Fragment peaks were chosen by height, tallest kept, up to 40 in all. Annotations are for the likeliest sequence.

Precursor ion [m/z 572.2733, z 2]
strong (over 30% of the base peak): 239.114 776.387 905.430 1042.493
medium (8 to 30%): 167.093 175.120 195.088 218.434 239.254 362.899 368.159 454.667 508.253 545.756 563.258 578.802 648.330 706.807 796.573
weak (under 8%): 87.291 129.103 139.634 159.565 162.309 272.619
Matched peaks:
* 175.12 = y1
* 239.11 = b2
* 368.16 = b3
* 563.26 = precursor-H2O++
* 648.33 = y6
* 776.39 = y7
* 905.43 = y8
* 1042.49 = y9
Candidates: {"THEQTTAAER": "confident"}
Modified residues: none
Precursor error: +0.4 ppm
Share of listed intensity explained: 69%
Backbone bonds with an ion: 5 of 9
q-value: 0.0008

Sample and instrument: Sample source (organism): Enterobacter cloacae. Conditions of this sample: strain: ATCC 23355; material: cell lysate; extract: streptavidin enrichment of click-labelled proteins. Cleaved with trypsin. Measurements were performed with Q Exactive Plus as the instrument. The peak lists were processed by MaxQuant, which moves fragments of known charge to their 1+ m/z.